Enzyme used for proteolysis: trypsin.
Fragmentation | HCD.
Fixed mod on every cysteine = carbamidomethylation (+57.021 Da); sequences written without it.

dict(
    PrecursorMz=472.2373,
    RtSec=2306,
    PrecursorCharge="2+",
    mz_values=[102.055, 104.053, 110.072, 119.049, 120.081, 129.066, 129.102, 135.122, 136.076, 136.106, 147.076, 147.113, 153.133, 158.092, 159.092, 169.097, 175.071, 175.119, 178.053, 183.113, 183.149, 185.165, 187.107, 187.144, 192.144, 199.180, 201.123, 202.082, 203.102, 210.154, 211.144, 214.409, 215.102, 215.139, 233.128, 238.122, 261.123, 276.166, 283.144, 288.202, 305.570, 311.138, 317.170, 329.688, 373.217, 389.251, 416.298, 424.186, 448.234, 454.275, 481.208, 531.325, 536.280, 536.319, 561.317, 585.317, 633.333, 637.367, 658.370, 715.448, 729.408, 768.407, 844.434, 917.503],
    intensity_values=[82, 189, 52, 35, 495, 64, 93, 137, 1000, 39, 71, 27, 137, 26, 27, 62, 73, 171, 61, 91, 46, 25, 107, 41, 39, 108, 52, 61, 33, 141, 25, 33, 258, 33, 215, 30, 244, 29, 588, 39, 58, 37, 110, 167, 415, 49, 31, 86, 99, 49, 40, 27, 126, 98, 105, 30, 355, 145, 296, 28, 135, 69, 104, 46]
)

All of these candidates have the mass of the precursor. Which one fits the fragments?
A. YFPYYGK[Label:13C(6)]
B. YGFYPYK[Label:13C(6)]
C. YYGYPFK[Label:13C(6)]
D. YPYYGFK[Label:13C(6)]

The peptide is YFPYYGK[Label:13C(6)] (A). For the b and y ions, the match counts are 7 for A, 1 for B, 1 for C and 3 for D.

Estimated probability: 99%
Peaks accounted for: 153.13 y1, 210.15 y2, 373.22 y3, 536.28 y4, 633.33 y5, 317.17 y5^2, 311.14 b2, 135.12 y1-H2O, 136.11 y1-NH3, 192.14 y2-H2O, 283.14 a2, 233.13 int PY-CO, 261.12 int PY, 424.19 int PYY, 481.21 int PYYG, 120.08 imm(F), 136.08 imm(Y)